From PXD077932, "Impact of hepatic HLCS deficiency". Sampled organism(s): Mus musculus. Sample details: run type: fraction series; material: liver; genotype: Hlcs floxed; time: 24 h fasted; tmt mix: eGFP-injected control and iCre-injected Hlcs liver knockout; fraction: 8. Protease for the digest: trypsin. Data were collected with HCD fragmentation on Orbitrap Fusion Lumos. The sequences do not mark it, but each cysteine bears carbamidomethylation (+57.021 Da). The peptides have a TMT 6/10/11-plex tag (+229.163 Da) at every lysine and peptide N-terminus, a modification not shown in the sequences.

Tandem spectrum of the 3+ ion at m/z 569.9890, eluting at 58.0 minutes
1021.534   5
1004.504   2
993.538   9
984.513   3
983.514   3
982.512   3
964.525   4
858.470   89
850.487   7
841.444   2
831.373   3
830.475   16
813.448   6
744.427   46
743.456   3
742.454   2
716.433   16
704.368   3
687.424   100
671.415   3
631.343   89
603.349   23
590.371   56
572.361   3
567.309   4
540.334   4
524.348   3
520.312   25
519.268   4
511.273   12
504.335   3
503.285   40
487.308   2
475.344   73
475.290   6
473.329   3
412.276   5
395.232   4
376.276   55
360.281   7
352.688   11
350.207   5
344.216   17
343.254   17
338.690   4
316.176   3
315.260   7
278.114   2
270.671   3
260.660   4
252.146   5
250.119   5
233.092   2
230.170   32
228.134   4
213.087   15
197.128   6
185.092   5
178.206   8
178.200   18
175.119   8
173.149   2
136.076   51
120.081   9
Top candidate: LCQLNYPDVK - 0.99
Chemical formula: C71[13C]8H128N16[15N]2O21S | Precursor error: +1.2 ppm | Share of listed intensity explained: 78% | Bonds covered: 9 of 9 | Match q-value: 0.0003 | Protein: NAD-capped RNA hydrolase NUDT12 (Nudt12, Q9DCN1)
Matched peaks:
* 136.076 = Y immonium
* 185.092 = PD-28 internal
* 213.087 = PD internal
* 228.134 = LN internal
* 230.170 = tag ion
* 250.119 = NY-28 internal
* 278.114 = NY internal
* 315.260 = a1
* 343.254 = b1
* 344.216 = y4^2+
* 376.276 = y1
* 475.290 = a2
* 475.344 = y2
* 503.285 = b2
* 572.361 = y3-18
* 590.371 = y3
* 631.343 = b3
* 687.424 = y4
* 716.433 = a4
* 744.427 = b4
* 830.475 = a5
* 841.444 = b5-17
* 850.487 = y5
* 858.470 = b5
* 964.525 = y6
* 993.538 = a6
* 1004.504 = b6-17
* 1021.534 = b6